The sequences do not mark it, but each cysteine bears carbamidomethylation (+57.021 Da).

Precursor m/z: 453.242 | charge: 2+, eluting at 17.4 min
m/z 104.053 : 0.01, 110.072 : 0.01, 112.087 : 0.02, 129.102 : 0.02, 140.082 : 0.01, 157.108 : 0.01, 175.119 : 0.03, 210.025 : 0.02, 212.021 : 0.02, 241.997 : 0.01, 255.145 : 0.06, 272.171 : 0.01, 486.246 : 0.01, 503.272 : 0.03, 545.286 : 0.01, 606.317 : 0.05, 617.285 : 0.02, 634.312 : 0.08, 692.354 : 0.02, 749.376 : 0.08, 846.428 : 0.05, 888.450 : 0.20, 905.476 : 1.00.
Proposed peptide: RGFAAMPR
Estimated confidence: very high
Molecular formula: C39H64N14O9S
Monoisotopic mass: 904.4701 Da
Cleavages seen: 6 of 7
Precursor neutral mass: 904.469 Da
Fragment ions:
104.053  imm. M
112.087  imm. R-NH3
157.108  y1-H2O
175.119  y1
255.145  y2-NH3
272.171  y2
486.246  b5-NH3
503.272  b5
545.286  y5
606.317  a6
617.285  b6-NH3
634.312  b6
692.354  y6
749.376  y7
905.476  parent

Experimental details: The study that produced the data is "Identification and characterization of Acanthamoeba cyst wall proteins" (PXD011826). organism=Acanthamoeba castellanii str. Neff. Experimental condition: strain: Neff; material: purified mature cyst walls. Proteolysis was carried out with trypsin.